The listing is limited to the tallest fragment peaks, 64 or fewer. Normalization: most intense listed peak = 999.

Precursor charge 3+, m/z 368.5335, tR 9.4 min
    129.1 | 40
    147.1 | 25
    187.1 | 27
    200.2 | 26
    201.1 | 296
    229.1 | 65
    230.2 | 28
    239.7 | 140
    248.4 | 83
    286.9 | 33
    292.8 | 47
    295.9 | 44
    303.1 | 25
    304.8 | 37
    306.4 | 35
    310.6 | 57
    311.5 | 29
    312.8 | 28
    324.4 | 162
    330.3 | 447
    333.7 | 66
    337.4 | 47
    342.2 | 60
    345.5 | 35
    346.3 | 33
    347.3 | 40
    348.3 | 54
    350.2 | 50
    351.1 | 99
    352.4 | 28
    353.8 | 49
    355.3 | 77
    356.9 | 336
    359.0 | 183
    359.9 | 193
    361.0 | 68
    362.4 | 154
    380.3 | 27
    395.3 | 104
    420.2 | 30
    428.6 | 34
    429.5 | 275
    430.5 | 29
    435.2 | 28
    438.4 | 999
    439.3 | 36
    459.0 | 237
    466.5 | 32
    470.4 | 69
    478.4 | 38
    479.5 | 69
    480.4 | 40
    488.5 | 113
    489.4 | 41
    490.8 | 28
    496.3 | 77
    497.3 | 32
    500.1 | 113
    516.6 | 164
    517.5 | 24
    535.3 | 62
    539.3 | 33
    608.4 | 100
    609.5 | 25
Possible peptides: {"DIHNKTFTK": "high, 99%"}
Formula: C49H78N14O15 | Theoretical neutral mass: 1102.5771 Da | Backbone bonds with an ion: 6 of 8 | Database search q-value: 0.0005 | Organism: Bacillus subtilis | Neutral mass: 1102.579 Da | Cleavage: one end was not made by the enzyme | Order not fixed by the main ion series: H3-N4, F7-T8
Labelled peaks:
147.1  y1
201.1  a2
239.7  y4-H2O++
312.8  y5++
330.3  y8+++
395.3  y3
438.4  y7++
496.3  y4
497.3  y4 M+1
608.4  b5
609.5  b5 M+1

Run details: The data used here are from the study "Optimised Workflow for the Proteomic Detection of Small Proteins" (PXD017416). Organism: Bacillus subtilis subsp. subtilis str. 168. Recorded for this sample: strain: 168 trp+; material: cells (intracellular proteins); extract: Arg-C digest; method: LTQ Orbitrap Elite, CID. For these spectra the fragmentation method was CID. Fragment masses are of low resolution, good to about 0.5 m/z.